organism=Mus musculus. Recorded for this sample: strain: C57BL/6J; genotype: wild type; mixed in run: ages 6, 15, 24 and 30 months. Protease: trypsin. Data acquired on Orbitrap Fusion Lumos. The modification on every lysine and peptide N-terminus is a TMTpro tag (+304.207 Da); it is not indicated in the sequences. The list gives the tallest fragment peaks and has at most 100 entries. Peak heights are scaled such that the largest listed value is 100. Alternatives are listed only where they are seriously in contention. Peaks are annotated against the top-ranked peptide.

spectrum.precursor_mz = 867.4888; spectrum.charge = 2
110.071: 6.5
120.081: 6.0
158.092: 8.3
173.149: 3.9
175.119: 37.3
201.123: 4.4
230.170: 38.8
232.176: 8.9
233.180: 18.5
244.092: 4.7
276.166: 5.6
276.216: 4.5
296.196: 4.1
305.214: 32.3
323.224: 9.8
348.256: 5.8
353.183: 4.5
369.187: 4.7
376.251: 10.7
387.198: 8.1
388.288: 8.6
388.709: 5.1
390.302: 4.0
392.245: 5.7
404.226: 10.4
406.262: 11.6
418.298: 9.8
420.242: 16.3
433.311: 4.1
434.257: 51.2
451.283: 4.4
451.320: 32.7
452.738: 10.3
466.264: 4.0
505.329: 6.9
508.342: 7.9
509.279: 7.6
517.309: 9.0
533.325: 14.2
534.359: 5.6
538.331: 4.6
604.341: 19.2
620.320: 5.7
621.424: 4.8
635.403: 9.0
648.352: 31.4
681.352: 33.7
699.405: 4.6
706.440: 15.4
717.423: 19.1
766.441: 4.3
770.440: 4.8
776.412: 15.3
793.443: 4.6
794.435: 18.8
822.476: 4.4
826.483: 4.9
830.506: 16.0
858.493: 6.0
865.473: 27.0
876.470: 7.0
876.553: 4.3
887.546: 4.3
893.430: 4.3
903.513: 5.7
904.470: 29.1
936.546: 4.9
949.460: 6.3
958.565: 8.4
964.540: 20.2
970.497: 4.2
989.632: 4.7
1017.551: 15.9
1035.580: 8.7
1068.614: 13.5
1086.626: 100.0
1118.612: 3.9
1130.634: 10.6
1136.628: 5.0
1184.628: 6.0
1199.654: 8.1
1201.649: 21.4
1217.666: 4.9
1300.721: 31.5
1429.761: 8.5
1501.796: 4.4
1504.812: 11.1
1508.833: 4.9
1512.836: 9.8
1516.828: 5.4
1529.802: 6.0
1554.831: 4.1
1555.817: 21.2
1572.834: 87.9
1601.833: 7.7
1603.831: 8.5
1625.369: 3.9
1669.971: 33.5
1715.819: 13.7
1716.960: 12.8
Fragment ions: 175.119 -> y1; 276.166 -> y2; 404.226 -> y3; 517.309 -> y4; 604.341 -> y5; 717.423 -> y6; 830.506 -> y7; 958.565 -> y8; 1086.626 -> y9; 1201.649 -> y10; 1300.721 -> y11; 434.257 -> b1; 533.325 -> b2; 648.352 -> b3; 776.412 -> b4; 904.470 -> b5; 1017.551 -> b6; 1130.634 -> b7; 1217.666 -> b8; 158.092 -> y1-NH3; 387.198 -> y3-NH3; 1068.614 -> y9-H2O; 1184.628 -> y10-NH3; 1199.654 -> b8-H2O; 406.262 -> a1; 505.329 -> a2; 876.470 -> a5; 201.123 -> int. LS; 244.092 -> int. DQ; 305.214 -> whole tag
Peptide matches:
#1 EVDQQLLSIQTR, confident
Modified residues: only the fixed ones
Theoretical neutral mass: 1732.9644 Da
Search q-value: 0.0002
From protein: Tubulin beta-1 chain (Tubb1, A2AQ07)
Protein positions: 325-336
Taxon: Mus musculus
Neutral mass: 1732.963 Da
Stretches of unproven order: none